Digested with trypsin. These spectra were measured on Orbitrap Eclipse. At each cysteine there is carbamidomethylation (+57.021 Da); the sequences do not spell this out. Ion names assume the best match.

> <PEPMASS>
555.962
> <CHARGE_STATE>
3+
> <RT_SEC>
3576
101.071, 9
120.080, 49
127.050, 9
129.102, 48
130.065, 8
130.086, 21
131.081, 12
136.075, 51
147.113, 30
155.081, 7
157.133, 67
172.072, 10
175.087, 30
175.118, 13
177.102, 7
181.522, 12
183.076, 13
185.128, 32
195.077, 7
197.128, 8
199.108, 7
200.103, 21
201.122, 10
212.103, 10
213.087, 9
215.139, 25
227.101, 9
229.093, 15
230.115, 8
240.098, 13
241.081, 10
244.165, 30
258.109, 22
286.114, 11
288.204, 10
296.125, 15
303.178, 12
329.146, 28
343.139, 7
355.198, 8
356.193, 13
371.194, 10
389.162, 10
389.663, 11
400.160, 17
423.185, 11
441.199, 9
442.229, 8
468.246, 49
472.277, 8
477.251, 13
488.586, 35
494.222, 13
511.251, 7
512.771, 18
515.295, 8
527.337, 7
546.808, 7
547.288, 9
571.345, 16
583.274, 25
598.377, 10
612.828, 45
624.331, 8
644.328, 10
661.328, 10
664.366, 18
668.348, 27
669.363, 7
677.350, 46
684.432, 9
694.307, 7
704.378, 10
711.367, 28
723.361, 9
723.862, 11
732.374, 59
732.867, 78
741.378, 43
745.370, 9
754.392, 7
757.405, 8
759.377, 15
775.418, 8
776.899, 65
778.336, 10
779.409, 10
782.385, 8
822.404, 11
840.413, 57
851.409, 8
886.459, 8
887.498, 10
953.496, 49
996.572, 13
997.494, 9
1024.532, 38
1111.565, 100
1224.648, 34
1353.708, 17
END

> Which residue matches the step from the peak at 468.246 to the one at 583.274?
Gap of 115.028 observed, consistent with residue mass 115.027 for aspartate (D).

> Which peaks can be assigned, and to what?
  147.113 y1
  468.246 y4
  583.274 y5
  711.367 y6
  840.413 y7
  953.496 y8
  477.251 y8²⁺
  1024.532 y9
  512.771 y9²⁺
  1111.565 y10
  1224.648 y11
  612.828 y11²⁺
  677.350 y12²⁺
  741.378 y13²⁺
  776.899 y14²⁺
  185.128 b2
  442.229 b4
  129.102 y1-H2O
  130.086 y1-NH3
  822.404 y7-H2O
  668.348 y12-H2O²⁺
  732.374 y13-H2O²⁺
  732.867 y13-NH3²⁺
  624.331 b6-H2O
  157.133 a2
  200.103 internal-AQ
  201.122 internal-IS
  230.115 internal-QE-CO
  240.098 internal-QE-H2O
  258.109 internal-QE
  329.146 internal-AQE
  371.194 internal-QEI
  101.071 imm(Q)
  136.075 imm(Y)

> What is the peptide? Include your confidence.
  LAQEISALEKDTGYK (confident)